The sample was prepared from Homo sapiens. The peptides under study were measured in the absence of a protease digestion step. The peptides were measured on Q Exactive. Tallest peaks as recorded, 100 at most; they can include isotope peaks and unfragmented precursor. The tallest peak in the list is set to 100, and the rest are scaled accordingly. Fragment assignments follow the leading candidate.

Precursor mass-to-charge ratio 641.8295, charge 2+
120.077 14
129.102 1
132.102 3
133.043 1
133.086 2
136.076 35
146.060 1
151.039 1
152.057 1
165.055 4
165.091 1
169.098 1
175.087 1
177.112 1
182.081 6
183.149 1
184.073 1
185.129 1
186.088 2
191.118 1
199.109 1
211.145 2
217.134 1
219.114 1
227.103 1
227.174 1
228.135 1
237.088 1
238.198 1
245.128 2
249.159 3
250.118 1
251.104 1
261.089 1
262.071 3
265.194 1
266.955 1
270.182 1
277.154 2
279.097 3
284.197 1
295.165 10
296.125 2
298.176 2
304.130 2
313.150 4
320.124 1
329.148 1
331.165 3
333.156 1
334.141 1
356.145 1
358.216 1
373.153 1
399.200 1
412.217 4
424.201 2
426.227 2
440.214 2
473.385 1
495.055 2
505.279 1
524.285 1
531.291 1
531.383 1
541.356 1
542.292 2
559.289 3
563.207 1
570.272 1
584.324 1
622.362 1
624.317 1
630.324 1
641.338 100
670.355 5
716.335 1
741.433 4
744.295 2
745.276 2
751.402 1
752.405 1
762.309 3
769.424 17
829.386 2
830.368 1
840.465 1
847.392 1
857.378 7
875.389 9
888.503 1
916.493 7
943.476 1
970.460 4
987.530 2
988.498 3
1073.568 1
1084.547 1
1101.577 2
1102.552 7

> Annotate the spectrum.
y1 +Y (182.081), y2 +N (296.125), b2 +FP (245.128), b3 +L (358.216), b5 +PS (542.292), b6 +Q (670.355), b7 +V (769.424), b8 +F (916.493), b9 +A (987.530), b10 +N (1101.577), y2-NH3 (279.097), b5-H2O (524.285), b10-NH3 (1084.547), a2 (217.134), a7 (741.433), a8 (888.503), int(LPS) (298.176), int(PSQ) (313.150), int(FAN) (333.156), int(PSQV) (412.217), int(PSQVF) (559.289), int(PSQVFA) (630.324), Y immonium (136.076)

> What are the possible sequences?
FPLPSQVFANY
Assignment confidence: high, 99%